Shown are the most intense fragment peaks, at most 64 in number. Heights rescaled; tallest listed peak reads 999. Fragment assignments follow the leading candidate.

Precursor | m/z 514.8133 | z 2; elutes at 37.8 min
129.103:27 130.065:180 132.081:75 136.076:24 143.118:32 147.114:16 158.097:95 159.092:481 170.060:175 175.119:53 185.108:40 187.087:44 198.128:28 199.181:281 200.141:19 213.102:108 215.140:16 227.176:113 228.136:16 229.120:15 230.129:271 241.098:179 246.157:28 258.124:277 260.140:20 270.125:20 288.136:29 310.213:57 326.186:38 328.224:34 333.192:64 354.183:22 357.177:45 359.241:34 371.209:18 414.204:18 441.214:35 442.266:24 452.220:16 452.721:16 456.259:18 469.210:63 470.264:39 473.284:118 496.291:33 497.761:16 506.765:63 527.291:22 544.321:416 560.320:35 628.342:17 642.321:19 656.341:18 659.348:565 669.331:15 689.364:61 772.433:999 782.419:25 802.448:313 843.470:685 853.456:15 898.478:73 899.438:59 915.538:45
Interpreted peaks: 147.114 = y1 | 333.192 = y2 | 560.320 = y4 | 689.364 = y5 | 802.448 = y6 | 915.538 = y7 | 227.176 = b2 | 129.103 = y1-H2O | 199.181 = a2 | 357.177 = int LEN | 470.264 = int ILEN | 159.092 = imm W
Match: LILENLWK
Posterior probability: 99%
Molecular formula: C50H81N11O12; Theoretical neutral mass: 1027.6066 Da; Share of listed intensity explained: 22%; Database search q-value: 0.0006; Source protein: A-type ATP synthase subunit C (atpC, Q6LYE9); Position in protein: 224-231; Species: Methanococcus maripaludis; Order taken from the database: N5-L6

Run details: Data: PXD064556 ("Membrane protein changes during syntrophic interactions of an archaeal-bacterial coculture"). The study's record names Nitratidesulfovibrio vulgaris str. Hildenborough and Methanococcus maripaludis S2. Sample conditions: treatment: monoculture; material: whole cells; medium: CCMA medium, anaerobic, 37 °C; time: stationary phase. The sample was digested using trypsin. Spectra were recorded on Orbitrap Exploris 480 using HCD fragmentation.